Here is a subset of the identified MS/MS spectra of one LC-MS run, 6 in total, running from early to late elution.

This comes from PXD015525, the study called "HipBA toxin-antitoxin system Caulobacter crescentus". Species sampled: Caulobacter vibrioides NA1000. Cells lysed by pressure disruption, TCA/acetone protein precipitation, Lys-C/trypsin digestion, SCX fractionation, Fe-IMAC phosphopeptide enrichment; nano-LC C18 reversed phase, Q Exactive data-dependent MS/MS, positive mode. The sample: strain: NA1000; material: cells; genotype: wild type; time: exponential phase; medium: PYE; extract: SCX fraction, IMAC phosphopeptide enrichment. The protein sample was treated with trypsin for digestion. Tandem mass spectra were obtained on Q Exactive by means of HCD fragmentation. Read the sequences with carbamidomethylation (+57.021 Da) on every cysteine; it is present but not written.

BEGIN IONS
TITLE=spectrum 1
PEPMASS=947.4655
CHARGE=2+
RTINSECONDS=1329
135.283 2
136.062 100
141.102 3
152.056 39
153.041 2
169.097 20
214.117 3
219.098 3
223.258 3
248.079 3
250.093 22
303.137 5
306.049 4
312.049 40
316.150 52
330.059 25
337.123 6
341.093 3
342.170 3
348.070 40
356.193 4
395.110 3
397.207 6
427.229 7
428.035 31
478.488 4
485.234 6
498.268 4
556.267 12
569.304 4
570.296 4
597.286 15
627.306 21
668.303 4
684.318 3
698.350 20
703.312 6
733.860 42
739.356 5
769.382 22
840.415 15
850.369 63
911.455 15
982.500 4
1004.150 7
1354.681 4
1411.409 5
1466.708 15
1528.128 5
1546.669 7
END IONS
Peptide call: AAAAEAAAAAAAAPAVEEAPAE [high]
Calculated monoisotopic mass: 1892.9116 Da; Error: +2.6 ppm; Share of listed intensity explained: 26%; Protein match: Small ribosomal subunit protein bS16 (rpsP, B8GVS9)
Peak identities: 214.117 [b3] | 219.098 [y2] | 316.150 [y3] | 397.207 [int(PAVE)] | 485.234 [b6] | 556.267 [b7] | 597.286 [int(PAVEEA)] | 627.306 [b8] | 698.350 [b9] | 769.382 [b10] | 840.415 [b11] | 911.455 [b12] | 982.500 [b13]

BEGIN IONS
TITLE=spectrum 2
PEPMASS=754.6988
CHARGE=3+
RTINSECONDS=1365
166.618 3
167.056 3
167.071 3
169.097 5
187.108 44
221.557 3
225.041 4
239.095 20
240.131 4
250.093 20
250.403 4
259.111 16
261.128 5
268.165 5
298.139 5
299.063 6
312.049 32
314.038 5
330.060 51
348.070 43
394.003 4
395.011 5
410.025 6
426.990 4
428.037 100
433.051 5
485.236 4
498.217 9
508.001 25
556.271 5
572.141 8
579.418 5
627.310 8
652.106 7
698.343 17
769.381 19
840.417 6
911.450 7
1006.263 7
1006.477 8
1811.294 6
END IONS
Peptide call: AAAAEAAAAAAAAPAVEEAPAEEAPA [fairly high]
Calculated monoisotopic mass: 2261.0812 Da; Error: -2.9 ppm; Share of listed intensity explained: 25%; Protein match: Small ribosomal subunit protein bS16 (rpsP, B8GVS9)
Peak identities: 169.097 [y2-H2O] | 187.108 [y2] | 240.131 [y3-H2O] | 268.165 [int(PAV)] | 298.139 [int(EAP)] | 485.236 [b6] | 498.217 [y5-H2O] | 556.271 [b7] | 627.310 [b8] | 698.343 [b9] | 769.381 [b10] | 840.417 [b11] | 911.450 [b12]

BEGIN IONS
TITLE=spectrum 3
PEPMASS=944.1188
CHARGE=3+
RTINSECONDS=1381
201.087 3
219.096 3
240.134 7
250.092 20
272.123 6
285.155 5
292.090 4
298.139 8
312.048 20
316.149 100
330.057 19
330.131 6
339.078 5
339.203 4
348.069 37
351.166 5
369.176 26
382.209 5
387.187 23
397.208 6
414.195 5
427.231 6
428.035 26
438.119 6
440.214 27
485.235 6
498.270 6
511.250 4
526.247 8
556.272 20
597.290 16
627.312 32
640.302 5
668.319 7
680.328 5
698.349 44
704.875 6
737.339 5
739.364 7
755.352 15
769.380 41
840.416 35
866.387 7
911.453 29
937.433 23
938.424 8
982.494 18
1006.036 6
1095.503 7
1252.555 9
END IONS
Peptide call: AAAAEAAAAAAAAPAVEEAPAEEAPAAEAPAE [fairly high]
Calculated monoisotopic mass: 2829.3305 Da; Error: +1.5 ppm; Share of listed intensity explained: 73%; Protein match: Small ribosomal subunit protein bS16 (rpsP, B8GVS9)
Peak identities: 201.087 [y2-H2O] | 219.096 [y2] | 240.134 [int(AAP)] | 272.123 [int(AAE)] | 285.155 [b4] | 298.139 [y3-H2O] | 316.149 [y3] | 330.131 [int(EEA)] | 339.203 [int(APAV)] | 369.176 [y4-H2O] | 387.187 [y4] | 397.208 [int(PAVE)] | 414.195 [b5] | 440.214 [int(PAAEA)] | 485.235 [b6] | 526.247 [int(PAVEE)] | 556.272 [b7] | 597.290 [int(PAVEEA)] | 627.312 [b8] | 640.302 [y7-H2O] | 680.328 [b9-H2O] | 698.349 [b9] | 737.339 [y8-H2O] | 755.352 [y8] | 769.380 [b10] | 840.416 [b11] | 911.453 [b12] | 937.433 [y10-H2O] | 938.424 [precursor-NH3(3+)] | 982.494 [b13] | 1252.555 [y13]

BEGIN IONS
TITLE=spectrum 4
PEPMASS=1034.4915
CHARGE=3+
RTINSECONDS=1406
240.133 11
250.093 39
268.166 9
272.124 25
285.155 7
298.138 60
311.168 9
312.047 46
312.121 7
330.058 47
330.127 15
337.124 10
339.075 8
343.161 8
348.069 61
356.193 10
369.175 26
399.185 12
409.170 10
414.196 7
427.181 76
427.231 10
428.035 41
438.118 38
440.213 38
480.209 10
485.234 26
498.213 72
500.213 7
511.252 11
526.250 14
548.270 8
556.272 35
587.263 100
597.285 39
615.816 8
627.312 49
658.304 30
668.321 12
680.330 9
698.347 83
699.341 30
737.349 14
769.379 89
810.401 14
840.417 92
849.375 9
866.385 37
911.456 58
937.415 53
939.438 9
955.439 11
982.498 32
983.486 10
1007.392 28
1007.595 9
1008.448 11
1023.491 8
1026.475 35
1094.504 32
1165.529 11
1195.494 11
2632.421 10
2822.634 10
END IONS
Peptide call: AAAAEAAAAAAAAPAVEEAPAEEAPAAEAPAEEAA [fairly high]
Calculated monoisotopic mass: 3100.4473 Da; Error: +1.7 ppm; Share of listed intensity explained: 56%; Protein match: Small ribosomal subunit protein bS16 (rpsP, B8GVS9)
Peak identities: 240.133 [int(AAP)] | 268.166 [int(PAV)] | 272.124 [y3-H2O] | 285.155 [b4] | 298.138 [int(EAP)] | 311.168 [int(AAAP)] | 330.127 [int(EEA)] | 343.161 [int(AAAE)] | 369.175 [int(EAPA)] | 414.196 [b5] | 427.181 [int(EEAP)] | 440.213 [int(PAAEA)] | 485.234 [b6] | 526.250 [int(PAVEE)] | 556.272 [b7] | 587.263 [y6] | 597.285 [int(PAVEEA)] | 627.312 [b8] | 658.304 [y7] | 680.330 [b9-H2O] | 698.347 [b9] | 769.379 [b10] | 840.417 [b11] | 911.456 [b12] | 982.498 [b13] | 1008.448 [y11-H2O] | 1026.475 [y11]

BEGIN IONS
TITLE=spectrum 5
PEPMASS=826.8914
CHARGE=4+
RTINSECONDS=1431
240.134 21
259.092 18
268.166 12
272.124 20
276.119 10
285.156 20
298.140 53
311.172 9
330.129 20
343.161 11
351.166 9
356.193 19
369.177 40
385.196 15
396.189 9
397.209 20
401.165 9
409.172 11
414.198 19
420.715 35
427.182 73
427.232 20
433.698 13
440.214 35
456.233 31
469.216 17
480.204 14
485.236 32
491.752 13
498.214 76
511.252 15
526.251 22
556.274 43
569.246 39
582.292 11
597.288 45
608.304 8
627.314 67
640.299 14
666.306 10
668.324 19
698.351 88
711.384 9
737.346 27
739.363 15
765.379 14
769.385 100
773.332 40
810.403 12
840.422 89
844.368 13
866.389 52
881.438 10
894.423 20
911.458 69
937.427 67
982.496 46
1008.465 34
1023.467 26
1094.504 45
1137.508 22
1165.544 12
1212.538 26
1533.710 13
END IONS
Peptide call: AAAAEAAAAAAAAPAVEEAPAEEAPAAEAPAEEASEG with an M+1 precursor [fairly high]
Calculated monoisotopic mass: 3302.5063 Da; Share of listed intensity explained: 53%; Protein match: Small ribosomal subunit protein bS16 (rpsP, A0A290MNX7)
Peak identities: 240.134 [int(AAP)] | 268.166 [int(PAV)] | 272.124 [int(AAE)] | 285.156 [b4] | 298.140 [int(EAP)] | 311.172 [int(AAAP)] | 330.129 [int(EEA)] | 343.161 [int(AAAE)] | 369.177 [int(EAPA)] | 396.189 [b5-H2O] | 397.209 [int(PAVE)] | 401.165 [int(AEEA)] | 414.198 [b5] | 427.182 [int(EEAP)] | 440.214 [int(PAAEA)] | 485.236 [b6] | 526.251 [int(PAVEE)] | 556.274 [b7] | 597.288 [int(PAVEEA)] | 627.314 [b8] | 698.351 [b9] | 769.385 [b10] | 840.422 [b11] | 911.458 [b12] | 982.496 [b13]

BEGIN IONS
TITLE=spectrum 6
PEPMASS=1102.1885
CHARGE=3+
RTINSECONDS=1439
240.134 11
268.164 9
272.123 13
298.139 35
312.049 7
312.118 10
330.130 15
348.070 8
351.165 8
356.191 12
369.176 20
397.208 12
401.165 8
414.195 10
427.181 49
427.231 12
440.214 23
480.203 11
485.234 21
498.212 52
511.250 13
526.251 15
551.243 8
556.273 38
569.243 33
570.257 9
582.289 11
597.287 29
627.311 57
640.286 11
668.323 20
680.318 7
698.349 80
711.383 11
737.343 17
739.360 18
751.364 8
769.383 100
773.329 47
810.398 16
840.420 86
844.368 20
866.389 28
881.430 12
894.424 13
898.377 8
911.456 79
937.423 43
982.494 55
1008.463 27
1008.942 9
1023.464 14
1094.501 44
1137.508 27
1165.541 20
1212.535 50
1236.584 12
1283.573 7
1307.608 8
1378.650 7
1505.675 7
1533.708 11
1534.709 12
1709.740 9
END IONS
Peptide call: AAAAEAAAAAAAAPAVEEAPAEEAPAAEAPAEEASEG with an M+1 precursor [fairly high]
Calculated monoisotopic mass: 3302.5063 Da; Share of listed intensity explained: 52%; Protein match: Small ribosomal subunit protein bS16 (rpsP, A0A290MNX7)
Peak identities: 240.134 [int(AAP)] | 268.164 [int(PAV)] | 272.123 [int(AAE)] | 298.139 [int(EAP)] | 312.118 [int(EEA-H2O)] | 330.130 [int(EEA)] | 369.176 [int(EAPA)] | 397.208 [int(PAVE)] | 401.165 [int(AEEA)] | 414.195 [b5] | 427.181 [int(EEAP)] | 440.214 [int(PAAEA)] | 485.234 [b6] | 526.251 [int(PAVEE)] | 556.273 [b7] | 597.287 [int(PAVEEA)] | 627.311 [b8] | 698.349 [b9] | 751.364 [b10-H2O] | 769.383 [b10] | 840.420 [b11] | 911.456 [b12] | 982.494 [b13]